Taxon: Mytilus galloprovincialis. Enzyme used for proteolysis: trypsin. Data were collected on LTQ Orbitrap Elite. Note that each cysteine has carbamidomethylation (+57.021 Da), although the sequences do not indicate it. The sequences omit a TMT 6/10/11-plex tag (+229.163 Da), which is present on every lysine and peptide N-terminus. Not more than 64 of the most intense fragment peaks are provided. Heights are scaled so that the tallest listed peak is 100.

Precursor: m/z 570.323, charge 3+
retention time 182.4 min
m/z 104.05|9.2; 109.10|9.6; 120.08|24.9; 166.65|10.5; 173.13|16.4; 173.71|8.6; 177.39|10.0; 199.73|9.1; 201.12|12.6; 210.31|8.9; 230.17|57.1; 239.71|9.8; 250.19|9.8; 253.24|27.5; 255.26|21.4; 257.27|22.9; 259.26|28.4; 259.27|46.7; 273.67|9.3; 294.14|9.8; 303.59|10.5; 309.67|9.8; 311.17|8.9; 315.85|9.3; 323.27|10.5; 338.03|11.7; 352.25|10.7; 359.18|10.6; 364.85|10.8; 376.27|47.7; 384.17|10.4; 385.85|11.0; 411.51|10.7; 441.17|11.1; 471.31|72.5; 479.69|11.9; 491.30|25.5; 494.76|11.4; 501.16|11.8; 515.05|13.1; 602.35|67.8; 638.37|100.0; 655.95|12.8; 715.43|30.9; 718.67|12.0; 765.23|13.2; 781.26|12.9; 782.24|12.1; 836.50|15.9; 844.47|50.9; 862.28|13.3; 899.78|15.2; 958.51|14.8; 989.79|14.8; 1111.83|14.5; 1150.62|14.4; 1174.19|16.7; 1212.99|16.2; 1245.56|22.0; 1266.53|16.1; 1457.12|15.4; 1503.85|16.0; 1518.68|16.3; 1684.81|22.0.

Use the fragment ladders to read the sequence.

The precursor ion at m/z 570.323 carries charge 3+, so its neutral mass is 1707.947 Da.

y series | from C-terminus | start H2O + H+ (19.018):
y1 376.27: +357.25 = K(+229.16)
y2 491.30: +115.03 = D
y3 638.37: +147.07 = F
Between the last y ion and the whole peptide (MH+): 1070.58 = an open gap

b-ion ladder, read starting at the N-terminus, from a single proton (1.007):
b2 471.31: +470.30 = a gap that fits L/I + Q, after taking off the terminal +229.16 (order open)
b3 602.35: +131.04 = M
b4 715.43: +113.08 = L/I
b5 844.47: +129.04 = E
b6 958.51: +114.04 = N

b 958.51 plus y 638.37 differs from the neutral mass plus two protons by 113.08 = L/I

Partial sequence: {470.30}MLENLFDK. L = Leu or Ile.

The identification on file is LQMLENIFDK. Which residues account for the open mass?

- (+229.16)-LQ: calculated 470.306, observed 470.30
Whole peptide: calculated 1707.964 Da, measured 1707.947.

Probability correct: 99%
Fragment assignments:
mz,ion
104.05,M immonium
120.08,F immonium
230.17,cleaved tag
376.27,y1+
471.31,b2+
491.30,y2+
602.35,b3+
638.37,y3+
715.43,b4+
844.47,b5+
958.51,b6+